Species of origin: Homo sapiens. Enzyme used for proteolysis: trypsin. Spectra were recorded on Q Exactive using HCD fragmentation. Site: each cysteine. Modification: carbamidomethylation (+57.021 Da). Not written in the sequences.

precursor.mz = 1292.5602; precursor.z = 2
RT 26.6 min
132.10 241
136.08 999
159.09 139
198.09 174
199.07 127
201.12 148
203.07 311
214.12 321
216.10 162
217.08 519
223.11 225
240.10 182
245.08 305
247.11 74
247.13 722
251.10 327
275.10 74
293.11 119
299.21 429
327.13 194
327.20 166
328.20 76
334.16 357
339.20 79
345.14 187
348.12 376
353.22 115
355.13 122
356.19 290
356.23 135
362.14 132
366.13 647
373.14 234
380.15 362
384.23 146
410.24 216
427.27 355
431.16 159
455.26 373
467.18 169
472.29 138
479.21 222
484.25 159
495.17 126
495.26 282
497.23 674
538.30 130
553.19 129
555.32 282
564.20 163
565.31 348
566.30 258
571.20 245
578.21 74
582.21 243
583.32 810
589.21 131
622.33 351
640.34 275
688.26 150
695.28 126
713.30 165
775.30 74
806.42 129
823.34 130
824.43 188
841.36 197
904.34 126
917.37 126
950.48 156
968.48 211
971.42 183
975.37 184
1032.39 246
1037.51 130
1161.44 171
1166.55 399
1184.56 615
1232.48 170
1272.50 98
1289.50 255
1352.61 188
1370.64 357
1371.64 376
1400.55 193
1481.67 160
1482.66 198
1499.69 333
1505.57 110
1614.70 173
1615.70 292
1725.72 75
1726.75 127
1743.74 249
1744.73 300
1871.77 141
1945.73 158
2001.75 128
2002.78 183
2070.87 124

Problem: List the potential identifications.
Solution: VGGLGAQGPSGSSEWEDEQSEYSDI
Conf.: very high
Competing matches: none close

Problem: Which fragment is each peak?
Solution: y1 (132.10), Imm-Y (136.08), Imm-W (159.09), int. QS-H2O (198.09), int. SE-H2O (199.07), int. SD (203.07), b3 (214.12), int. QS (216.10), int. SE (217.08), int. YS-CO (223.11), int. ED (245.08), y2 (247.13), int. YS (251.10), int. EY-H2O (275.10), int. EY (293.11), a4 (299.21), int. EQS-H2O (327.13), b4 (327.20), y3 (334.16), int. EQS (345.14), int. YSD-H2O (348.12), int. DEQ-H2O (355.13), a5 (356.23), int. SEY-H2O (362.14), int. YSD (366.13), int. DEQ (373.14), int. SEY (380.15), b5 (384.23), a6 (427.27), int. WED (431.16), b6 (455.26), int. SEYS (467.18), y4-H2O (479.21), int. EYSD (495.17), y4 (497.23), a7 (555.32), b7-H2O (565.31), b7-NH3 (566.30), b7 (583.32), b8-H2O (622.33), b8 (640.34), y6-H2O (695.28), y6 (713.30), b10-H2O (806.42), y7-H2O (823.34), b10 (824.43), y7 (841.36), b12-H2O (950.48), b12 (968.48), b13-H2O (1037.51), b14-H2O (1166.55), b14 (1184.56), b15-H2O (1352.61), b15 (1370.64), b15 isotope (1371.64), y11 (1400.55), b16-H2O (1481.67), b16-NH3 (1482.66), b16 (1499.69), b17 (1614.70), b17 isotope (1615.70), b18-H2O (1725.72), b18 (1743.74), b18 isotope (1744.73), b21-NH3 (2070.87)

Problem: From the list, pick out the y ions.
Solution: y1, y2, y3, y4, y6, y7 and y11.

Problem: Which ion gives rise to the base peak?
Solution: That's Imm-Y at m/z 136.08, in other words the immonium ion of tyrosine.